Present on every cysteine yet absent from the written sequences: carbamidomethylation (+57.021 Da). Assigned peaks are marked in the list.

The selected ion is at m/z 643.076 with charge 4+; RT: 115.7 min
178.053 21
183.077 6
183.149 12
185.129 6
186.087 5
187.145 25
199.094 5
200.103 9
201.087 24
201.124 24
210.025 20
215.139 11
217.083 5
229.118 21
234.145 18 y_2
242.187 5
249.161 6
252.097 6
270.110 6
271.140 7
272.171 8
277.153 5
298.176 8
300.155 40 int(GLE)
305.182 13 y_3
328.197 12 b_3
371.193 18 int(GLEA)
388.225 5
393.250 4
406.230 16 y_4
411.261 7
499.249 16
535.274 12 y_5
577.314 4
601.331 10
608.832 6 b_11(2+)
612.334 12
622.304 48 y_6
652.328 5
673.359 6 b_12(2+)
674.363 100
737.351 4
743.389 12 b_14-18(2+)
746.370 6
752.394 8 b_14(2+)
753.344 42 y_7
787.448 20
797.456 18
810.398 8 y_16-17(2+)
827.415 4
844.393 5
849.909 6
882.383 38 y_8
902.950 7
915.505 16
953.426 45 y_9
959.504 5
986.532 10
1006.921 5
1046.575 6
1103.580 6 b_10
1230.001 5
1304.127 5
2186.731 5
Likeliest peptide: KAQKEGQYLGLEASLAEMSETASK (prob. 99%)
Mods: none; Formula: C109H181N29O40S; Matched intensity: 39%; From protein: Treble clef zinc finger domain-containing protein (LtaPh_1803400, A0A640KEX0); Residues the ladder does not order: K1-Q3, K4-G10, A13-S14, S23-K24

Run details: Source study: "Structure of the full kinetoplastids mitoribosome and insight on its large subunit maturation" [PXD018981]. Organisms in this study: Leishmania tarentolae and Trypanosoma cruzi cruzi. Cryo-EM study of mitoribosomes purified from the kinetoplastid parasites Leishmania tarentolae and Trypanosoma cruzi. Proteomics of the purified mitoribosome samples identifies their protein composition. The two species are analysed separately, without a treatment comparison. Protein cleavage by trypsin. MS/MS on Q Exactive, fragmentation by HCD.